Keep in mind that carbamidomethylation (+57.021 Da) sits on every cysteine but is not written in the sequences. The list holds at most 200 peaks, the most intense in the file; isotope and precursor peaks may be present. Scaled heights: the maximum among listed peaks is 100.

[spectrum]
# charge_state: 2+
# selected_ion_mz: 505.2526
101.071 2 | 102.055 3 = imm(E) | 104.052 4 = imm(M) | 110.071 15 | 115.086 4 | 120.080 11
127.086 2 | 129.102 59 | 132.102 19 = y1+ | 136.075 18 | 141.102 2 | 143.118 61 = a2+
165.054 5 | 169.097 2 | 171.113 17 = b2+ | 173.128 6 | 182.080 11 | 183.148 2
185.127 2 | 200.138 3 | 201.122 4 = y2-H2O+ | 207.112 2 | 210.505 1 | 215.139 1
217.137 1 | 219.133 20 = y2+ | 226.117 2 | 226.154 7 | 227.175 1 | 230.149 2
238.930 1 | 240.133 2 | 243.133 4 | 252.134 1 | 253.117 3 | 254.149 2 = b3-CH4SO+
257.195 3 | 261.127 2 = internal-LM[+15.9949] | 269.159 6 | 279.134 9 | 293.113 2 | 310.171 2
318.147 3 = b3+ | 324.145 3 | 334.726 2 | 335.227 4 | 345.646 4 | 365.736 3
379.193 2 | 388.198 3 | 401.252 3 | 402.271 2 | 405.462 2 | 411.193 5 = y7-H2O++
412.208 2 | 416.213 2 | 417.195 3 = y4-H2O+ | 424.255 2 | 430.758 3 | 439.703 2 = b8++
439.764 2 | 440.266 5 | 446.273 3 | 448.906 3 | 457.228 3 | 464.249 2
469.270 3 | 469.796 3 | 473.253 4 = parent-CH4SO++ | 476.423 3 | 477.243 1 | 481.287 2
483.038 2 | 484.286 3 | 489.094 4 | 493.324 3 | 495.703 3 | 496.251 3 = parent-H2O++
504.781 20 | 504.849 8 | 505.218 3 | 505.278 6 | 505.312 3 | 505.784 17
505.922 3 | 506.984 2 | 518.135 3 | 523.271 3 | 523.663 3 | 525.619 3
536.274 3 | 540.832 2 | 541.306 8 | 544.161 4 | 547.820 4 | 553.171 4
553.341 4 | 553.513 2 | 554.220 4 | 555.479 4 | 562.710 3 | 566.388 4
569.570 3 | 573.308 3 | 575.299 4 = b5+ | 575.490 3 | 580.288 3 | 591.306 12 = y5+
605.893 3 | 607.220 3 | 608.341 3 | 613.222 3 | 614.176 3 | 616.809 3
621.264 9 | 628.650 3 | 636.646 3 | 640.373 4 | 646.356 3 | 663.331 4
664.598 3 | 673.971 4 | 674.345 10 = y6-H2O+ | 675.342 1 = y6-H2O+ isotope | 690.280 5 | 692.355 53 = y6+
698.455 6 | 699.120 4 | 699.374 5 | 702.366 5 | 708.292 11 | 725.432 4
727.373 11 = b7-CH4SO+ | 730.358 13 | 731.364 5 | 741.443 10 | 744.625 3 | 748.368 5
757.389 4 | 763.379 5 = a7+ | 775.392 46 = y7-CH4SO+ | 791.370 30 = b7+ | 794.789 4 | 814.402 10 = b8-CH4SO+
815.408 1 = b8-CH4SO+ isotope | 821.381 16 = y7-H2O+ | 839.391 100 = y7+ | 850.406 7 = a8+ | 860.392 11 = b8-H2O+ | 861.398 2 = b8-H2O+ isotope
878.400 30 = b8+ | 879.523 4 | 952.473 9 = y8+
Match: GLM[+15.9949]TRSESL (very high)
Calculated mass: 1008.4910 Da
Explained intensity: 48%
Cleavages seen: 7 of 8
Source protein: Probable E3 ubiquitin-protein ligase HERC1 (HERC1, Q15751)
Position in protein: 1484-1492

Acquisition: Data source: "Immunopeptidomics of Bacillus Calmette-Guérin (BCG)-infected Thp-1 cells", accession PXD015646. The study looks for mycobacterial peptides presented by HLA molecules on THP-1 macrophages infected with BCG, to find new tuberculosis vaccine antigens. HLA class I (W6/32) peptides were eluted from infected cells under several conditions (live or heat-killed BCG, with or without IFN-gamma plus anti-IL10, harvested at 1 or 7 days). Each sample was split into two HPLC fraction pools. Prep note: protease digestion skipped. The peptides were measured on Orbitrap Fusion Lumos.